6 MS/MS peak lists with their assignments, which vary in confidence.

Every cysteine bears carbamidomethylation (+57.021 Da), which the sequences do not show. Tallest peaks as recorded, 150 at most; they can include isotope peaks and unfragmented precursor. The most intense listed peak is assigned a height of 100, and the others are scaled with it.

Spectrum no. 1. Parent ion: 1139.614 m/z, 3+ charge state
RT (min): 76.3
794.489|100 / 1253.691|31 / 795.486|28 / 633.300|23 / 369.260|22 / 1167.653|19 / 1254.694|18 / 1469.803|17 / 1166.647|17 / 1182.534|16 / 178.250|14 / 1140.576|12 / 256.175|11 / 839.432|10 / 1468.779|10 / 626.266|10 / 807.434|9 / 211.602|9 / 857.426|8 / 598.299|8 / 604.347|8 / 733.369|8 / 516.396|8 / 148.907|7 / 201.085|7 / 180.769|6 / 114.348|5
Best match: EATTLANGVLASLNLPAAIEDVSGDTVPQSILTK(+8) (0.60)
Fragment ions: 256.175 [y2 +TK(+8)], 369.260 [y3 +L], 794.489 [y7], 1166.647 [y11], 1253.691 [y12 +S], 201.085 [b2 +EA], 857.426 [b9], 1468.779 [b15], 839.432 [b9-H2O], 795.486 [y7 M+1], 1167.653 [y11 M+1], 1254.694 [y12 M+1]

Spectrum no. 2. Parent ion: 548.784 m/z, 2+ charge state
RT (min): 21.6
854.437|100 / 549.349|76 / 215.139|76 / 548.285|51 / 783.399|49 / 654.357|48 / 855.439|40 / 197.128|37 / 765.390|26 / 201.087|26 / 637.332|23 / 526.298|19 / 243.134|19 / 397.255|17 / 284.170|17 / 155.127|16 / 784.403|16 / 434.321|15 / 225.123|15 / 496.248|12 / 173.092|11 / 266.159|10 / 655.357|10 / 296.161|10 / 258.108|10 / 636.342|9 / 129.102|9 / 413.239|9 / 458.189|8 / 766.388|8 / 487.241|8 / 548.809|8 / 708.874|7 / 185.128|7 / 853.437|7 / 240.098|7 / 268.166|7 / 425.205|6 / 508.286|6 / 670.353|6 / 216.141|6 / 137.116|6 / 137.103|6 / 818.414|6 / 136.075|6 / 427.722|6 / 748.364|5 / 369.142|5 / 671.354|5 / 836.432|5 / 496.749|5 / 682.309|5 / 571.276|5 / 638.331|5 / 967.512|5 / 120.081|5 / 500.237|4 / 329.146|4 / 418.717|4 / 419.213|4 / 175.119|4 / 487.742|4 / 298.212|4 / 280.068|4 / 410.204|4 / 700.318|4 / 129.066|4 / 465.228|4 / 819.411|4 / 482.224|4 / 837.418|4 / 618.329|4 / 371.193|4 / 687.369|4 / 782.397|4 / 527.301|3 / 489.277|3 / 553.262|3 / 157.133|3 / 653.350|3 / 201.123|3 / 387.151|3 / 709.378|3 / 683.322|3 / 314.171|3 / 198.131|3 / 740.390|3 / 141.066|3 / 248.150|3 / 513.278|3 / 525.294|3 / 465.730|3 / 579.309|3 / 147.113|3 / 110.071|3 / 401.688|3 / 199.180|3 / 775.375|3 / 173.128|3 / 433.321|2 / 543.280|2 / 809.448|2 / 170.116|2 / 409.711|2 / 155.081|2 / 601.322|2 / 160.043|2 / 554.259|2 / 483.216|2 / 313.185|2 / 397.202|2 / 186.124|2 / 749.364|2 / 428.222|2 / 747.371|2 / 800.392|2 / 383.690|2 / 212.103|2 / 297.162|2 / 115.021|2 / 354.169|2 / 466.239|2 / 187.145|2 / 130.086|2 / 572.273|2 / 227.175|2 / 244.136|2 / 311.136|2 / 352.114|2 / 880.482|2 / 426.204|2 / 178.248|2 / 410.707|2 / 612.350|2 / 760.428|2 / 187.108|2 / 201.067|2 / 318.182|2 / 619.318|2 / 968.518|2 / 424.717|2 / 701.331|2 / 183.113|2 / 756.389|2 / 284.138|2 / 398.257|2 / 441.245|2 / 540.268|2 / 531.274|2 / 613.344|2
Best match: ELAEQELEK(+8) (0.99)
Fragment ions: 155.127 [y1 +K(+8)], 284.170 [y2 +E], 397.255 [y3 +L], 526.298 [y4 +E], 654.357 [y5 +Q], 783.399 [y6 +E], 854.437 [y7 +A], 427.722 [y7^2+], 967.512 [y8 +L], 243.134 [b2 +EL], 314.171 [b3 +A], 571.276 [b5 +EQ], 700.318 [b6 +E], 137.116 [y1-H2O], 266.159 [y2-H2O], 508.286 [y4-H2O], 636.342 [y5-H2O], 637.332 [y5-NH3], 765.390 [y6-H2O], 383.690 [y6-NH3^2+], 836.432 [y7-H2O], 837.418 [y7-NH3], 418.717 [y7-H2O^2+], 419.213 [y7-NH3^2+], 225.123 [b2-H2O], 296.161 [b3-H2O], 425.205 [b4-H2O], 553.262 [b5-H2O], 682.309 [b6-H2O], 215.139 [a2], 543.280 [a5], 540.268 [precursor-NH3^2+], 157.133 [internal LA-CO], 173.092 [internal AE-CO], 185.128 [internal LA], 201.087 [internal AE], 240.098 [internal EQ-H2O], 258.108 [internal EQ], 311.136 [internal AEQ-H2O], 329.146 [internal AEQ], 369.142 [internal EQE-H2O], 371.193 [internal QEL], 387.151 [internal EQE], 458.189 [internal AEQE], 500.237 [internal EQEL], 216.141 [a2 M+1], 244.136 [b2 M+1], 297.162 [b3-H2O M+1], 398.257 [y3 M+1], 426.204 [b4-H2O M+1], 428.222 [y7^2+ M+1], 527.301 [y4 M+1], 638.331 [y5-NH3 M+1], 655.357 [y5 M+1], 766.388 [y6-H2O M+1], 784.403 [y6 M+1], 855.439 [y7 M+1], 968.518 [y8 M+1]

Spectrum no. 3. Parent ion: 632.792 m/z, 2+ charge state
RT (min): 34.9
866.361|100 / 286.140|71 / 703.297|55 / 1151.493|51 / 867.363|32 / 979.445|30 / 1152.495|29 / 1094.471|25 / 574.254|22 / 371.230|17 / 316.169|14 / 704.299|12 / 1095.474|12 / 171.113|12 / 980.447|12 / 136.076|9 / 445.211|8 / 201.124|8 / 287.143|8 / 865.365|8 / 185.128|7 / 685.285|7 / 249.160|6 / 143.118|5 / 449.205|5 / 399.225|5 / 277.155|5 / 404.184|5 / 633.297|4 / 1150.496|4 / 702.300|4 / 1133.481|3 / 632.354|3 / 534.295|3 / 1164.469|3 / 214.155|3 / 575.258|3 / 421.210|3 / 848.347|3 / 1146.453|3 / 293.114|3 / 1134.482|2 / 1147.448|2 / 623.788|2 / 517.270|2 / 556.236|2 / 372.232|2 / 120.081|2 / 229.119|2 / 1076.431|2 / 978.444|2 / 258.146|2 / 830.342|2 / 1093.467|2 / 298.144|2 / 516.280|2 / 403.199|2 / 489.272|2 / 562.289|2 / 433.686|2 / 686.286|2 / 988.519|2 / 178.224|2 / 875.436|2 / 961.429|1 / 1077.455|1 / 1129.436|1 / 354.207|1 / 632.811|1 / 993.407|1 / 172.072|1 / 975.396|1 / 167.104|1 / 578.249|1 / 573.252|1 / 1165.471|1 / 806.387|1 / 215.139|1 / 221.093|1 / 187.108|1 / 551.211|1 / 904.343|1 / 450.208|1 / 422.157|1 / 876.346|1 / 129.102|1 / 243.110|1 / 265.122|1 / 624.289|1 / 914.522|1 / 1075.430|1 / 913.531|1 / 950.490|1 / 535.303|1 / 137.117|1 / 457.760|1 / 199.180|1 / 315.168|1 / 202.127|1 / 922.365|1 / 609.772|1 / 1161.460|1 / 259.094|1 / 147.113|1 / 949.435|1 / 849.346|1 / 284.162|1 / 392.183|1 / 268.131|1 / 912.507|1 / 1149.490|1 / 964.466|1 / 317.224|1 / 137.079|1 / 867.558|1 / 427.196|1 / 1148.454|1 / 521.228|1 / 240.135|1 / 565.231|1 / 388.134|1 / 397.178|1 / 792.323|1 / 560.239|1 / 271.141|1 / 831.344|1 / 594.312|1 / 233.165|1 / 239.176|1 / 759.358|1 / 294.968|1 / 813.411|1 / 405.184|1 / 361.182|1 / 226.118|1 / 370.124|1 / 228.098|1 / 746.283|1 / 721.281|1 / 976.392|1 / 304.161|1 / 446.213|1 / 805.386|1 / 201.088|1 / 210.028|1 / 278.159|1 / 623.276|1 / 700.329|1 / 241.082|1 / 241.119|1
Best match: LGDLYEEEMR(+10) (0.99)
Fragment ions: 185.128 [y1 +R(+10)], 316.169 [y2 +M], 445.211 [y3 +E], 574.254 [y4 +E], 703.297 [y5 +E], 866.361 [y6 +Y], 433.686 [y6^2+], 979.445 [y7 +L], 1094.471 [y8 +D], 1151.493 [y9 +G], 171.113 [b2 +LG], 286.140 [b3 +D], 399.225 [b4 +L], 562.289 [b5 +Y], 427.196 [y3-H2O], 685.285 [y5-H2O], 848.347 [y6-H2O], 961.429 [y7-H2O], 1077.455 [y8-NH3], 1133.481 [y9-H2O], 268.131 [b3-H2O], 143.118 [a2], 258.146 [a3], 371.230 [a4], 534.295 [a5], 623.788 [precursor-H2O^2+], 201.124 [internal DL-CO], 229.119 [internal DL], 241.082 [internal EE-H2O], 249.160 [internal LY-CO], 259.094 [internal EE], 277.155 [internal LY], 293.114 [internal YE], 370.124 [internal EEE-H2O], 388.134 [internal EEE], 392.183 [internal DLY], 422.157 [internal YEE], 449.205 [internal GDLY], 521.228 [internal DLYE], 136.076 [immonium Y], 137.079 [immonium Y M+1], 202.127 [internal DL-CO M+1], 278.159 [internal LY M+1], 287.143 [b3 M+1], 372.232 [a4 M+1], 446.213 [y3 M+1], 450.208 [internal GDLY M+1], 535.303 [a5 M+1], 575.258 [y4 M+1], 624.289 [precursor-H2O^2+ M+1], 686.286 [y5-H2O M+1], 704.299 [y5 M+1], 849.346 [y6-H2O M+1], 867.363 [y6 M+1], 980.447 [y7 M+1], 1095.474 [y8 M+1], 1134.482 [y9-H2O M+1], 1152.495 [y9 M+1]

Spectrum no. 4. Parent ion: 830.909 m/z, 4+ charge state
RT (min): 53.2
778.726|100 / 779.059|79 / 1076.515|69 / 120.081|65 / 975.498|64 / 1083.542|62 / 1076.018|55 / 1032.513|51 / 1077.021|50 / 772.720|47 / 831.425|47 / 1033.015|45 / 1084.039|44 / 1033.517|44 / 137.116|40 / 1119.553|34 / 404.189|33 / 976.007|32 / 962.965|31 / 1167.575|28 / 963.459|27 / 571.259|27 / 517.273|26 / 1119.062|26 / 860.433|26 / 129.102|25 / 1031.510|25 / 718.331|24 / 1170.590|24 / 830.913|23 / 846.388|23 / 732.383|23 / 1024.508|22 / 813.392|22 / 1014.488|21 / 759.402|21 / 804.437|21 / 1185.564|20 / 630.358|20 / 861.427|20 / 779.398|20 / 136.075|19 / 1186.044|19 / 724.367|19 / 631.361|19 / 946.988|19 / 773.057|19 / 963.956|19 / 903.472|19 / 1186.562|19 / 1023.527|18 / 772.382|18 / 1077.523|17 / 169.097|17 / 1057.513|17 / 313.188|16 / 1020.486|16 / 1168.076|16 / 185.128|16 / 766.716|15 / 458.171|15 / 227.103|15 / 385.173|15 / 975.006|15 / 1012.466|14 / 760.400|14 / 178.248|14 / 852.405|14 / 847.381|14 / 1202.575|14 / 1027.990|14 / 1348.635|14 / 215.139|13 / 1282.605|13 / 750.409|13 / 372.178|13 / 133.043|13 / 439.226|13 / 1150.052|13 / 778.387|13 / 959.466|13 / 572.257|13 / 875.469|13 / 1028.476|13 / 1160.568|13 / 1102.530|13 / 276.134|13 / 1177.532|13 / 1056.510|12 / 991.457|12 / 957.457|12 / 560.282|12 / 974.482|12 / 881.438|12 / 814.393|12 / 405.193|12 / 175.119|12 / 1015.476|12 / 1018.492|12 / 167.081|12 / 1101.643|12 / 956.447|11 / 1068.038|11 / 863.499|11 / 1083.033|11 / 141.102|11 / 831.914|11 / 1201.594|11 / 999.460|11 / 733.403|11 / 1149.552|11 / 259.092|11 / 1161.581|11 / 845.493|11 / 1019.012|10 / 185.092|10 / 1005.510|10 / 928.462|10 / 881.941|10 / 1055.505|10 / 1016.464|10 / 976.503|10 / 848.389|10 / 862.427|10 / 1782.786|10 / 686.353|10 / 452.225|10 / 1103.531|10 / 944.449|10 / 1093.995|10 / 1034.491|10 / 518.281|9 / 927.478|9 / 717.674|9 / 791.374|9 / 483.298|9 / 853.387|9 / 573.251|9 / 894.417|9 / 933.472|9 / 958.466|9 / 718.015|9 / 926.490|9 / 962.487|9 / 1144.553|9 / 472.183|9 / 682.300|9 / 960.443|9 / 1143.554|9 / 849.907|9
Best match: ITHSPLTICFPEYTGANK(+8)YDEAASYIQSK(+8) (0.90)
Fragment ions: 483.298 [y4], 733.403 [y6 +SY], 804.437 [y7 +A], 875.469 [y8 +A], 560.282 [y10^2+ +DE], 1282.605 [y11 +Y], 881.438 [y16^2+], 962.965 [y17^2+ +Y], 1076.018 [y19^2+ +PE], 717.674 [y19^3+], 1149.552 [y20^2+ +F], 766.716 [y20^3+], 215.139 [b2 +IT], 439.226 [b4 +HS], 750.409 [b7 +PLT], 863.499 [b8 +I], 1023.527 [b9 +C], 1170.590 [b10 +F], 137.116 [y1-H2O], 1102.530 [y10-NH3], 1018.492 [y18-H2O^2+], 845.493 [b8-H2O], 1005.510 [b9-H2O], 830.913 [precursor^4+], 120.081 [immonium F], 133.043 [immonium C(cam)], 136.075 [immonium Y], 718.015 [y19^3+ M+1], 881.941 [y16^2+ M+1], 963.459 [y17^2+ M+1], 963.956 [y17^2+ M+2], 1076.515 [y19^2+ M+1], 1077.021 [y19^2+ M+2], 1077.523 [y19^2+ M+3], 1103.531 [y10-NH3 M+1], 1150.052 [y20^2+ M+1]

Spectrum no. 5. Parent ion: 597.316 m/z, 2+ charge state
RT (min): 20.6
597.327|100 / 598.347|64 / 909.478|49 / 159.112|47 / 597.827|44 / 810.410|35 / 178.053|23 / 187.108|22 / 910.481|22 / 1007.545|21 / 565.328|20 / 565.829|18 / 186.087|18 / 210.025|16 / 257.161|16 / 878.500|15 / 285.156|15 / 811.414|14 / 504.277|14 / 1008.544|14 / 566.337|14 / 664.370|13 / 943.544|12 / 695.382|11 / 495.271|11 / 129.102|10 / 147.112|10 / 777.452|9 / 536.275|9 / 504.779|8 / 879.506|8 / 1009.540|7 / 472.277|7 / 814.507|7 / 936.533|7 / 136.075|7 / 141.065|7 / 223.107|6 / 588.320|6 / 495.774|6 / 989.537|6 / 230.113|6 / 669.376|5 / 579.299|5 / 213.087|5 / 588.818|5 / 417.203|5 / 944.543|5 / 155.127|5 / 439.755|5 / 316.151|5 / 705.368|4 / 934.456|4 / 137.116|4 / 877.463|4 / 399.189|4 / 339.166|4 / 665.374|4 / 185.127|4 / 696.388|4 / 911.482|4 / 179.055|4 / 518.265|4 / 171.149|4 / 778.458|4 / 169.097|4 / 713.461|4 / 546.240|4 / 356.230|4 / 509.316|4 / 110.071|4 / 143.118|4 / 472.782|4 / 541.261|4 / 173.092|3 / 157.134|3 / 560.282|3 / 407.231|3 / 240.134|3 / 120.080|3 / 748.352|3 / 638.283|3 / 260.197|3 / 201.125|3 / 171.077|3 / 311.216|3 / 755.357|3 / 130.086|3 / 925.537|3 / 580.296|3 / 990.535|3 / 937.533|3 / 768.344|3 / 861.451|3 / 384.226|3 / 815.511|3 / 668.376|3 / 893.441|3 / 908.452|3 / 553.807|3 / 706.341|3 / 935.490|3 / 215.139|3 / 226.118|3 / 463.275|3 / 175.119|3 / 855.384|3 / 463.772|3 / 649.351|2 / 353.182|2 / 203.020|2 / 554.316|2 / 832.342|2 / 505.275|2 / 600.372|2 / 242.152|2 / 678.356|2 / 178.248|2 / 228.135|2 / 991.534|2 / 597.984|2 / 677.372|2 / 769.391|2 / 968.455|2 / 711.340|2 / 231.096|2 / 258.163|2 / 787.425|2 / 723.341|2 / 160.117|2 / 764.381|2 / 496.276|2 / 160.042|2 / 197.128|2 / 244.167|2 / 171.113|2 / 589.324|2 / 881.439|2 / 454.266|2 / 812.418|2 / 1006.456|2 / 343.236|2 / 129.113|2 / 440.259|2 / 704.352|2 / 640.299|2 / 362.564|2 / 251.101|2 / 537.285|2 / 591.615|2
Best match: GGAVVDEGPTGVK(+8) (0.99)
Fragment ions: 155.127 [y1 +K(+8)], 311.216 [y3 +GV], 509.316 [y5 +PT], 695.382 [y7 +EG], 810.410 [y8 +D], 909.478 [y9 +V], 186.087 [b3 +GGA], 285.156 [b4 +V], 384.226 [b5 +V], 137.116 [y1-H2O], 677.372 [y7-H2O], 678.356 [y7-NH3], 257.161 [a4], 356.230 [a5], 228.135 [internal GAV], 258.163 [a4 M+1], 696.388 [y7 M+1], 811.414 [y8 M+1], 812.418 [y8 M+2], 910.481 [y9 M+1], 911.482 [y9 M+2]

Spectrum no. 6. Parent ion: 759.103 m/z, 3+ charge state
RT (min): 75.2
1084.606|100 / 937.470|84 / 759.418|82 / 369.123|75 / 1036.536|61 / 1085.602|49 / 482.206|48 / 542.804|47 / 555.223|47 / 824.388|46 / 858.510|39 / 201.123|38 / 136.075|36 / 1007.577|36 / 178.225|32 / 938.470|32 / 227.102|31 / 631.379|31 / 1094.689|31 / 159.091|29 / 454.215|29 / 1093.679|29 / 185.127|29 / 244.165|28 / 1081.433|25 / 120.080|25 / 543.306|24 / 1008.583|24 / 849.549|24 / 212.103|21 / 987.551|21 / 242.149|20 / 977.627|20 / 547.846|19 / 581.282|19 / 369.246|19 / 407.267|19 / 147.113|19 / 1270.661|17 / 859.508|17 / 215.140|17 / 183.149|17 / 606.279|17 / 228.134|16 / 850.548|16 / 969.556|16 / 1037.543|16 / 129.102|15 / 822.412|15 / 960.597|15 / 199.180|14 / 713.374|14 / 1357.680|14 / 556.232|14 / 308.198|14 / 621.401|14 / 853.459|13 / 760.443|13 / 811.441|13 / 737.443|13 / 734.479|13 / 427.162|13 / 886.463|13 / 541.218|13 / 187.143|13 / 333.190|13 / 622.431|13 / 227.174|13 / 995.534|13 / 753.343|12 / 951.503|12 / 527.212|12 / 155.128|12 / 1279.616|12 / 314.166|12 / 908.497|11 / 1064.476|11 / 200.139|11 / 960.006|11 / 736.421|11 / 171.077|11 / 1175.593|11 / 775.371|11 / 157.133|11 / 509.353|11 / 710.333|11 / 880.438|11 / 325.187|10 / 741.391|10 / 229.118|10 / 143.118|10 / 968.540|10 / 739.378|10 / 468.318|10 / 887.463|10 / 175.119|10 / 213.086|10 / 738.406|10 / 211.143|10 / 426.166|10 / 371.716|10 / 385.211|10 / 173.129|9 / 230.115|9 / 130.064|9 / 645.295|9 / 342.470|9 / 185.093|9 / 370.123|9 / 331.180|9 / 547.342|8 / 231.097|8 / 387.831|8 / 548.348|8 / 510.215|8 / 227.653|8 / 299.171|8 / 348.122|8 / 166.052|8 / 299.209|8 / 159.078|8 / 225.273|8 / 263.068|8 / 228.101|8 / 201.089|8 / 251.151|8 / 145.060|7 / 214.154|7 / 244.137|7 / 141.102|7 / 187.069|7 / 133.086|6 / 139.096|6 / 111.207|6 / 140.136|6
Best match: LAPPLVTLLSGEPEVQYVALR(+10) (0.90)
Fragment ions: 369.246 [y3 +ALR(+10)], 468.318 [y4 +V], 631.379 [y5 +Y], 858.510 [y7 +VQ], 987.551 [y8 +E], 1084.606 [y9 +P], 542.804 [y9^2+], 1270.661 [y11 +GE], 1357.680 [y12 +S], 185.127 [b2 +LA], 371.716 [y6-NH3^2+], 969.556 [y8-H2O], 157.133 [a2], 308.198 [internal PPL], 407.267 [internal PPLV], 136.075 [immonium Y], 543.306 [y9^2+ M+1], 859.508 [y7 M+1], 1085.602 [y9 M+1]

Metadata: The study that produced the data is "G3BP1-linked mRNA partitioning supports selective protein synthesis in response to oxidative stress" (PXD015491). Sample organism: Homo sapiens. Sample conditions: strain: PC-3; material: cells; extract: streptavidin pull-down of APEX-biotinylated proteins; silac mix: light empty-vector APEX control and heavy APEX-G3BP1. Digestion enzyme: trypsin. Fragment spectra were generated by HCD and measured on Orbitrap Fusion Lumos.